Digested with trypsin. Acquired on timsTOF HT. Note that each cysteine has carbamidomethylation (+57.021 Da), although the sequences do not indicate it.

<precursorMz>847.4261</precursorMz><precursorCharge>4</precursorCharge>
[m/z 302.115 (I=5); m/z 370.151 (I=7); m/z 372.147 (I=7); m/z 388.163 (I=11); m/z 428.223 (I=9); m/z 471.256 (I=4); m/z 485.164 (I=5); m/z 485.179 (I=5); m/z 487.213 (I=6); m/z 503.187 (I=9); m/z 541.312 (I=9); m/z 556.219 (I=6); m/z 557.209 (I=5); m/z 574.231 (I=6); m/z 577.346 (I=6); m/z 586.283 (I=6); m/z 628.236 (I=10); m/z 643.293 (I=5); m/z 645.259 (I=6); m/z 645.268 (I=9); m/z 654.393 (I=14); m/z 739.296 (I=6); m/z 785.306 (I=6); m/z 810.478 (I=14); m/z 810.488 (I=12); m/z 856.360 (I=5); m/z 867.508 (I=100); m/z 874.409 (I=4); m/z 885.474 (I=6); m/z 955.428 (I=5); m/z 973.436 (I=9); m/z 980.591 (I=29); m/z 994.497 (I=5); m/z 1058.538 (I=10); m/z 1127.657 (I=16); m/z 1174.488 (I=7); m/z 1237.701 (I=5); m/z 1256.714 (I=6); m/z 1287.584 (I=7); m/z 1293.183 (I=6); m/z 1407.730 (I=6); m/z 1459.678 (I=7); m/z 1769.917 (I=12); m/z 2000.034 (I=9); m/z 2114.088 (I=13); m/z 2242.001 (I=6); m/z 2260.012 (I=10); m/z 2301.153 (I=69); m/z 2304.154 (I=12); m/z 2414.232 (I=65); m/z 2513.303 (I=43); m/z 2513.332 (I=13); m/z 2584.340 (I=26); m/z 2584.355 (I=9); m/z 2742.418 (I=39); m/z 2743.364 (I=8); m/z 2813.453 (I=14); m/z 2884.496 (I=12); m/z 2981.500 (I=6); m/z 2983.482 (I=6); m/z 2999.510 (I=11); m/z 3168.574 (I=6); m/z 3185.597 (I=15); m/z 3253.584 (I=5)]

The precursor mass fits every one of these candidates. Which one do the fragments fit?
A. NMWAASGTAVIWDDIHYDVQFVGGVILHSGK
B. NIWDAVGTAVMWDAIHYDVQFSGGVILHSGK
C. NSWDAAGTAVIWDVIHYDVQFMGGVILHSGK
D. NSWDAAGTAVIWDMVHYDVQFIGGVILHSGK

D
Match counts for b and y ions: 7 for A, 6 for B, 20 for C and 25 for D.

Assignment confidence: 99%
Identified fragments: 428.223 (y4), 541.312 (y5), 654.393 (y6), 810.488 (y8), 867.508 (y9), 980.591 (y10), 1127.657 (y11), 1769.917 (y16), 885.474 (y16(2+)), 2000.034 (y18), 2301.153 (y20), 2414.232 (y21), 2513.303 (y22), 2584.340 (y23), 2742.418 (y25), 2813.453 (y26), 2884.496 (y27), 2999.510 (y28), 3185.597 (y29), 388.163 (b3), 503.187 (b4), 574.231 (b5), 645.259 (b6), 973.436 (b10), 2260.012 (b20), 1237.701 (y12-H2O), 2981.500 (y28-H2O), 3168.574 (y29-NH3), 370.151 (b3-H2O), 485.179 (b4-H2O), 556.219 (b5-H2O), 557.209 (b5-NH3), 628.236 (b6-NH3), 856.360 (b9-H2O), 955.428 (b10-H2O), 2242.001 (b20-H2O), 302.115 (internal WD)